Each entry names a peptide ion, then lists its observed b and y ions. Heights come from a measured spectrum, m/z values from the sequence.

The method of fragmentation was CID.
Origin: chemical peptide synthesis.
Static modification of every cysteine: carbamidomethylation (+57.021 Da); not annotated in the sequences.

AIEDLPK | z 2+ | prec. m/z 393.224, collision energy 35
{185.128, 23} [b2]
{244.166, 4} [y2]
{314.171, 2} [b3]
{357.250, 4} [y3]
{429.198, 2} [b4]
{472.277, 7} [y4]
{542.282, 3} [b5]
{601.319, 100} [y5]
{714.403, 1} [y6]

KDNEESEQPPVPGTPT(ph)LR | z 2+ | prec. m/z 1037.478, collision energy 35
{469.217, 3} [y3]
{509.260, 1} [y9 2+]
{566.270, 5} [y4]
{616.257, 4} [b5]
{667.317, 2} [y5]
{704.323, 3} [b13 2+]
{724.339, 11} [y6]
{803.373, 23} [b15 2+]
{821.392, 75} [y7]
{832.332, 12} [b7]
{858.896, 2} [y15 2+]
{915.917, 1} [y16 2+]
{920.460, 2} [y8]
{950.422, 1} [b17 2+]
{960.391, 65} [b8]
{973.431, 7} [y17 2+]
{1017.513, 13} [y9]
{1057.443, 2} [b9]
{1114.566, 50} [y10]
{1253.564, 100} [b11]
{1350.617, 1} [b12]
{1407.639, 2} [b13]
{1458.699, 3} [y13]
{1508.686, 13} [b14]
{1786.753, 2} [b16]
{1830.827, 3} [y16]
{1899.837, 2} [b17]

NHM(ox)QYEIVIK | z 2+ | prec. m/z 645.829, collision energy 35
{252.109, 40} [b2]
{260.197, 11} [y2]
{359.265, 14} [y3]
{382.731, 6} [y6 2+]
{399.145, 9} [b3]
{466.700, 9} [b7 2+]
{472.349, 23} [y4]
{516.234, 17} [b8 2+]
{520.278, 6} [y8 2+]
{527.203, 6} [b4]
{572.776, 6} [b9 2+]
{588.808, 74} [y9 2+]
{601.392, 9} [y5]
{690.266, 6} [b5]
{764.455, 17} [y6]
{819.309, 20} [b6]
{892.514, 37} [y7]
{932.393, 31} [b7]
{1031.462, 49} [b8]
{1039.549, 100} [y8]
{1144.546, 23} [b9]

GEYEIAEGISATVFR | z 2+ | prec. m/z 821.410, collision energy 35
{322.187, 12} [y2]
{350.135, 3} [b3]
{421.256, 14} [y3]
{479.177, 7} [b4]
{490.264, 2} [y9 2+]
{522.303, 34} [y4]
{592.261, 14} [b5]
{593.341, 45} [y5]
{663.298, 18} [b6]
{680.373, 100} [y6]
{728.378, 8} [y13 2+]
{792.341, 37} [b7]
{793.457, 24} [y7]
{849.362, 14} [b8]
{850.478, 67} [y8]
{962.447, 74} [b9]
{979.521, 36} [y9]
{1049.479, 34} [b10]
{1050.558, 55} [y10]
{1120.516, 11} [b11]
{1163.642, 14} [y11]
{1221.563, 13} [b12]
{1292.684, 4} [y12]
{1320.632, 6} [b13]
{1467.700, 5} [b14]

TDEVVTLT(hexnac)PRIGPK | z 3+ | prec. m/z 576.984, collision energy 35
{217.082, 14} [b2]
{244.166, 2} [y2]
{334.216, 1} [y6 2+]
{346.124, 13} [b3]
{445.193, 18} [b4]
{486.280, 9} [y7 2+]
{542.822, 10} [y8 2+]
{544.261, 10} [b5]
{570.372, 4} [y5]
{593.346, 36} [y9 2+]
{642.880, 66} [y10 2+]
{645.309, 2} [b6]
{658.341, 1} [b10 2+]
{667.425, 2} [y6]
{692.414, 27} [y11 2+]
{743.393, 2} [b12 2+]
{756.935, 100} [y12 2+]
{758.393, 19} [b7]
{814.449, 8} [y13 2+]

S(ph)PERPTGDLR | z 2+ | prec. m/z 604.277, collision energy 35
{175.119, 4} [y1]
{288.203, 100} [y2]
{407.730, 13} [y7 2+]
{460.251, 1} [y4]
{472.251, 51} [y8 2+]
{517.221, 2} [b9 2+]
{520.778, 93} [y9 2+]
{550.202, 7} [b4]
{561.299, 5} [y5]
{647.255, 1} [b5]
{658.352, 8} [y6]
{805.324, 4} [b7]
{814.453, 1} [y7]
{920.351, 35} [b8]
{1033.435, 1} [b9]

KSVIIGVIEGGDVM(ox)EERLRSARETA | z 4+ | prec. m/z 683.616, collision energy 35
{353.872, 3} [y9 3+]
{396.886, 3} [y10 3+]
{521.935, 10} [y13 3+]
{530.305, 3} [y9 2+]
{541.371, 7} [b5]
{594.826, 7} [y10 2+]
{598.392, 17} [b6]
{634.315, 3} [y6]
{641.306, 7} [y17 3+]
{648.015, 7} [b18 3+]
{697.461, 3} [b7]
{712.023, 7} [y19 3+]
{731.031, 100} [y20 3+]
{768.725, 62} [y21 3+]
{782.399, 14} [y13 2+]
{806.420, 90} [y22 3+]
{839.443, 24} [y23 3+]
{839.912, 79} [y14 2+]
{847.787, 34} [b23 3+]
{881.469, 7} [b24 3+]
{896.934, 10} [y16 2+]
{961.455, 7} [y17 2+]
{1017.997, 7} [y18 2+]
{1096.042, 7} [y20 2+]

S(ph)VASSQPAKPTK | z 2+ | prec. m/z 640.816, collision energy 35
{248.160, 4} [y2]
{267.074, 4} [b2]
{338.111, 16} [b3]
{345.213, 77} [y3]
{425.143, 7} [b4]
{428.748, 2} [y8 2+]
{472.264, 17} [y9 2+]
{473.308, 25} [y4]
{507.783, 100} [y10 2+]
{512.175, 3} [b5]
{544.345, 3} [y5]
{557.317, 54} [y11 2+]
{567.763, 2} [b11 2+]
{769.457, 10} [y7]
{808.324, 1} [b8]
{856.489, 20} [y8]
{936.419, 11} [b9]
{943.521, 32} [y9]
{1014.558, 5} [y10]
{1134.519, 2} [b11]

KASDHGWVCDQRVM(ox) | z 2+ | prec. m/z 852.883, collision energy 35
{402.198, 38} [b4]
{421.223, 2} [y3]
{521.232, 4} [b9 2+]
{539.257, 15} [b5]
{549.281, 96} [y4]
{578.746, 4} [b10 2+]
{583.758, 2} [y9 2+]
{596.279, 6} [b6]
{652.287, 19} [y10 2+]
{664.308, 6} [y5]
{709.801, 2} [y11 2+]
{720.826, 21} [b12 2+]
{753.317, 21} [y12 2+]
{770.360, 33} [b13 2+]
{782.358, 13} [b7]
{788.835, 37} [y13 2+]
{824.339, 21} [y6]
{881.426, 15} [b8]
{923.407, 19} [y7]
{1041.457, 4} [b9]
{1109.487, 12} [y8]
{1156.484, 100} [b10]
{1166.508, 27} [y9]
{1284.543, 2} [b11]
{1303.567, 48} [y10]

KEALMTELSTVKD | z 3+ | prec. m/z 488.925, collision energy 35
{231.632, 1} [y4 2+]
{262.140, 4} [y2]
{275.148, 2} [y5 2+]
{329.182, 1} [b3]
{331.690, 2} [y6 2+]
{337.681, 2} [b6 2+]
{361.208, 5} [y3]
{396.211, 1} [y7 2+]
{402.202, 7} [b7 2+]
{442.266, 3} [b4]
{446.735, 2} [y8 2+]
{458.744, 14} [b8 2+]
{462.256, 8} [y4]
{502.260, 7} [b9 2+]
{549.288, 19} [y5]
{552.784, 3} [b10 2+]
{573.307, 6} [b5]
{602.318, 12} [b11 2+]
{662.372, 6} [y6]
{666.366, 100} [b12 2+]
{668.837, 2} [y12 2+]
{674.354, 3} [b6]
{791.415, 1} [y7]
{803.397, 9} [b7]
{916.481, 1} [b8]
{1203.629, 5} [b11]

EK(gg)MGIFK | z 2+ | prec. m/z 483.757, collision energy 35
{147.113, 13} [y1]
{294.181, 100} [y2]
{298.167, 2} [y5 2+]
{337.171, 2} [b5 2+]
{372.188, 16} [b2]
{407.265, 10} [y3]
{410.705, 6} [b6 2+]
{419.236, 14} [y6 2+]
{464.287, 66} [y4]
{503.228, 7} [b3]
{560.250, 4} [b4]
{595.327, 78} [y5]
{673.334, 10} [b5]
{820.402, 14} [b6]
{837.465, 2} [y6]